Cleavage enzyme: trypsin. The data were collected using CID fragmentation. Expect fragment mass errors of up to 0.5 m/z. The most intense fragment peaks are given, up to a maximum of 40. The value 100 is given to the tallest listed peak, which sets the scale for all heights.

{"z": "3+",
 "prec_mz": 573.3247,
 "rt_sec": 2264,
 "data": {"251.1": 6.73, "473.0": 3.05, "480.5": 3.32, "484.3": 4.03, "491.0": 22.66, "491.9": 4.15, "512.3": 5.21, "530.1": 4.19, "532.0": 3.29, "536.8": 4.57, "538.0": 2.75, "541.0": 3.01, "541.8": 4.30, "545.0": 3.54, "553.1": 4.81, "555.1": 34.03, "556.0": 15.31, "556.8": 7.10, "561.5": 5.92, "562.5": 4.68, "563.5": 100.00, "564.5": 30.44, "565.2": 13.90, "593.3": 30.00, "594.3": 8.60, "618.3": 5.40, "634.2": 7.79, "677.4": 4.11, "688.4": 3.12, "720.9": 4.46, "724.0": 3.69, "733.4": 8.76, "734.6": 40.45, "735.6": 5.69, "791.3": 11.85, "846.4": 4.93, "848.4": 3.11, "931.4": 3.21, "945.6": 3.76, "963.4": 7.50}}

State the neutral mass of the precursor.
1716.952 Da, from (m/z − 1.00728) × 3.

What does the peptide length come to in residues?
A total of 15 residues.

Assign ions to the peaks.
b2	251.1
b8 2+	480.5
b13 3+	491.0
b9 2+	545.0
y10 2+	563.5
a5	565.2
b5	593.3
b6-H2O	688.4
y13 2+	734.6
y14 2+	791.3

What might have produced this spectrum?
HIVQDLRPEVPVSTK
Confidence: 98%
Next best: none

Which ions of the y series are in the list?
y10, y13 and y14.

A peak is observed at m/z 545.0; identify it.
For m/z 545.0, the assignment is b9 2+: the first 9 residues (HIVQDLRPE), charge 2+.

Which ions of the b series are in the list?
b2, b5, b8, b9 and b13.

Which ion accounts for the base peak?
The signal at m/z 563.5 is annotated y10 2+: the last 10 residues (LRPEVPVSTK), charge 2+.